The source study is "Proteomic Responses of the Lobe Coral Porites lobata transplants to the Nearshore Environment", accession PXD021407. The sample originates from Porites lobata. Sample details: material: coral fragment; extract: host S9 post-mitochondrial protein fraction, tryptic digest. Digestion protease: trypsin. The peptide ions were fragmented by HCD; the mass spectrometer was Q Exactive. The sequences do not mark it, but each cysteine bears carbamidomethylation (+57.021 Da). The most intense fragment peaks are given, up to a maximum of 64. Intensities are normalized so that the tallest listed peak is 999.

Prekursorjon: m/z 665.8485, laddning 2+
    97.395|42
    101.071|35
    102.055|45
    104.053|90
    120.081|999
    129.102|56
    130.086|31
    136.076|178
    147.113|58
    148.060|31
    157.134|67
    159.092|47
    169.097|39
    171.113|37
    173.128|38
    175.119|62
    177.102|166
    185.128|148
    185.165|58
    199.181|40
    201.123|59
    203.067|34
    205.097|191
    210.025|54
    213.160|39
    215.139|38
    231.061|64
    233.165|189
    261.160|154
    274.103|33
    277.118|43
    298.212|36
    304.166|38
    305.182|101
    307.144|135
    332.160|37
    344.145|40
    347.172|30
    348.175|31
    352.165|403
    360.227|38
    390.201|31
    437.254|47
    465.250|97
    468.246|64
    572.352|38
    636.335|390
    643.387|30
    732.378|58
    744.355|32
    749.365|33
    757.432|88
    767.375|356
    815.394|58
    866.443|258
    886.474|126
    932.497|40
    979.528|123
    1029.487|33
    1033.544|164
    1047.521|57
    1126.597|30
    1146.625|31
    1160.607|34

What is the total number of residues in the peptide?
Peptide length = 12 residues.

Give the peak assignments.
147.113,y1
305.182,y3
468.246,y4
636.335,y6
767.375,y7
866.443,y8
979.528,y9
1126.597,y10
205.097,b2
352.165,b3
465.250,b4
129.102,y1-H2O
130.086,y1-NH3
201.123,y2-NH3
749.365,y7-H2O
177.102,a2
437.254,a4
169.097,int PA
185.165,int LV-CO
213.160,int LV
233.165,int FL-CO
261.160,int FL
332.160,int PAY
360.227,int FLV
104.053,immonium M
120.081,immonium F
136.076,immonium Y

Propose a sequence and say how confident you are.
GFFLVMPAYSAK
Chance of being right: 99%
Could also be: none close

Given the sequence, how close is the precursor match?
Expected m/z 665.8468; deviation +2.5 ppm.

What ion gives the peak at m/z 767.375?
It is y7 at m/z 767.375: the last 7 residues (MPAYSAK), charge 1+.

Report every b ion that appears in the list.
b2, b3 and b4.